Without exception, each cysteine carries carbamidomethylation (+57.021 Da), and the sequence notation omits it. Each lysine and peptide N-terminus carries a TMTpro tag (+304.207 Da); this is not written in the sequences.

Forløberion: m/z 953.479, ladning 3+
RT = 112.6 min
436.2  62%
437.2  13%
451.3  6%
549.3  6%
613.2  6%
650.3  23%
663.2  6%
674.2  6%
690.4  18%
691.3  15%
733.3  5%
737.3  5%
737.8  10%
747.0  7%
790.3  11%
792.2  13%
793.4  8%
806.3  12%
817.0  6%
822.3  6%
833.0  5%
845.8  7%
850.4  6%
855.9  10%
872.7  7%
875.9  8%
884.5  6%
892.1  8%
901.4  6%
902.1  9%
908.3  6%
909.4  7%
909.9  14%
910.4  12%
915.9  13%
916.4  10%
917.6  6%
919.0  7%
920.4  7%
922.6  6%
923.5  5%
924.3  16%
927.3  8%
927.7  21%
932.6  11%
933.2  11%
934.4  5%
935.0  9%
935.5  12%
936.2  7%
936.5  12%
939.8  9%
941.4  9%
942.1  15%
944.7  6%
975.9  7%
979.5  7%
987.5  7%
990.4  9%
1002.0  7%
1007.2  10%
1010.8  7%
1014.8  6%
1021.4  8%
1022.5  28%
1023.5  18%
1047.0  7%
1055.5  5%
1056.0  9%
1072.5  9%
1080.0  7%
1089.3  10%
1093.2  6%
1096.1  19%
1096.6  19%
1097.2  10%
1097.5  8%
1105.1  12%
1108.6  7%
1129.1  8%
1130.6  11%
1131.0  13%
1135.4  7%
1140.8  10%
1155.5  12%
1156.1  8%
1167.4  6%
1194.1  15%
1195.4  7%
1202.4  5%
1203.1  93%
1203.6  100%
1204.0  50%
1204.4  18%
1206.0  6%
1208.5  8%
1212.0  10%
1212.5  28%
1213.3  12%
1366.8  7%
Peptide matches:
1) DIQMTQSPSSLSASVGDTVTITCR - 0.90
Modified residues: only the fixed ones
Chemical formula: C111[13C]7H201N31[15N]2O44S2
Monoisotopic mass: 2857.4122 Da
Explained intensity: 30%
Backbone bonds with an ion: 11 of 23
Residues whose order the peaks leave open: D1-Q6, P8-L11, S14-V15, G16-D17, T22-R24
Peaks accounted for:
y3	436.2
y3 M+1	437.2
y4	549.3
y5	650.3
b12++	790.3
y7	850.4
b6	1021.4
y9	1022.5
y9 M+1	1023.5
b18++	1056.0
b19-H2O++	1096.1
b19++	1105.1
b7	1108.6
b20++	1155.5
b21-H2O++	1203.6
y11	1208.5
b21++	1212.5
y13	1366.8

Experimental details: The sample is from Macaca mulatta. Seminal fluid proteins digested on S-Trap micro with trypsin, labelled with TMTpro 18-plex in two plexes with pooled references; 2D reversed-phase fractionation (20 fractions), 140-min LC, Orbitrap Fusion SPS-MS3. The sample: run type: fraction series; material: seminal fluid; mixed conditions: pre-THC, moderate THC, heavy THC and post-discontinuation samples plus pooled reference. For digestion, trypsin was used. Measured on Orbitrap Fusion. Low-resolution MS/MS; allow 0.5 m/z on fragment masses.